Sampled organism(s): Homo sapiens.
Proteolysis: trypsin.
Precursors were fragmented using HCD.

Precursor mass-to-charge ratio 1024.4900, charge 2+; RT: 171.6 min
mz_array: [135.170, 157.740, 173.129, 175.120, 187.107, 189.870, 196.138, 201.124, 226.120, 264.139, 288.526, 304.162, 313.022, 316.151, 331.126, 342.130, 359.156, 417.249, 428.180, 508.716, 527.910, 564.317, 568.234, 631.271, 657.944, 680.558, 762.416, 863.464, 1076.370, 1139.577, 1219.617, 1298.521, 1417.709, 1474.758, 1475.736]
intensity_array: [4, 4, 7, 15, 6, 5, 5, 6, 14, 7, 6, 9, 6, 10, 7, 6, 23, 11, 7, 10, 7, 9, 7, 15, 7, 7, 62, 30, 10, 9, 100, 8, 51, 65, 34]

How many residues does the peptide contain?
18 residues.

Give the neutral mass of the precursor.
With 1.00728 as the proton mass, (m/z − 1.00728) × 2 = 2046.965 Da.

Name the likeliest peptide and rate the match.
[+43.0058]-TVDSQGPTPVC[+57.0215]TPTFLER, probability 0.99

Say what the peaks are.
- y1, 175.120
- b2-H2O, 226.120
- y2, 304.162
- DSQ internal, 331.126
- b3, 359.156
- y3, 417.249
- b4-H2O, 428.180
- y4, 564.317
- b6, 631.271
- y6, 762.416
- y7, 863.464
- y10, 1219.617
- y12, 1417.709
- y13, 1474.758

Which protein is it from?
MKI67 FHA domain-interacting nucleolar phosphoprotein (NIFK, Q9BYG3), residues 227 to 244.

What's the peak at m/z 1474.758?
That's y13 at m/z 1474.758, in other words the last 13 residues (GPTPVCTPTFLER), charge 1+.

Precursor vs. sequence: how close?
Error -1.3 ppm vs. calculated m/z 1024.4913.